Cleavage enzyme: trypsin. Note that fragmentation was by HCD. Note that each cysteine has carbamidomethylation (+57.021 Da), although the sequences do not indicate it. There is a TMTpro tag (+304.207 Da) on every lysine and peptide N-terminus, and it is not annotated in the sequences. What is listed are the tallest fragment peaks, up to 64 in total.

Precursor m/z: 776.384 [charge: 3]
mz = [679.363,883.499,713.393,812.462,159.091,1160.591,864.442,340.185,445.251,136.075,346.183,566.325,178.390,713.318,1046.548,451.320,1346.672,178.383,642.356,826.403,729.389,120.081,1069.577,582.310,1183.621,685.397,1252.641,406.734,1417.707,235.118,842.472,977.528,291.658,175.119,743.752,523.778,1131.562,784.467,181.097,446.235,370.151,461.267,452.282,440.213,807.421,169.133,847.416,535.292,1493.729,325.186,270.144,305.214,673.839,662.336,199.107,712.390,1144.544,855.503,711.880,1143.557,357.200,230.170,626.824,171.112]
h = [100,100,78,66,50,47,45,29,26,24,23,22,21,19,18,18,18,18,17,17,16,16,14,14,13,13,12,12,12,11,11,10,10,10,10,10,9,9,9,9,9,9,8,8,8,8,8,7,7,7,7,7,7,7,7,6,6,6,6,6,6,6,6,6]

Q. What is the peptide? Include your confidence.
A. FGGFVAWNS[+79.9663]LGQPHVNGR
Reliability: 0.99

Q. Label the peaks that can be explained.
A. {"immonium F": 120.081, "immonium W": 159.091, "internal VA": 171.112, "y1": 175.119, "internal PH": 235.118, "y5^2": 291.658, "intact tag": 305.214, "y6^2": 340.185, "y3": 346.183, "y4": 445.251, "b1": 452.282, "y10-H3PO4^2": 523.778, "b3": 566.325, "y5": 582.310, "y6-NH3": 662.336, "y12-H3PO4^2": 673.839, "y6": 679.363, "a4": 685.397, "b4": 713.393, "a5": 784.467, "y7": 807.421, "b5": 812.462, "y8-NH3": 847.416, "a6": 855.503, "y8": 864.442, "b6": 883.499, "y9": 977.528, "y10-H3PO4": 1046.548, "b7": 1069.577, "y11-H3PO4": 1160.591, "b8": 1183.621, "b9-H3PO4": 1252.641, "y12-H3PO4": 1346.672, "y13-H3PO4": 1417.707}

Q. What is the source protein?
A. Protein phosphatase Mn(2+)-dependent 1K (Ppm1k, Q8BXN7), residues 240 to 257.

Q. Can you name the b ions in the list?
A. b1, b3, b4, b5, b6, b7 and b8.

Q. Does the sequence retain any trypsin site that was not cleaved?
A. Count: 0.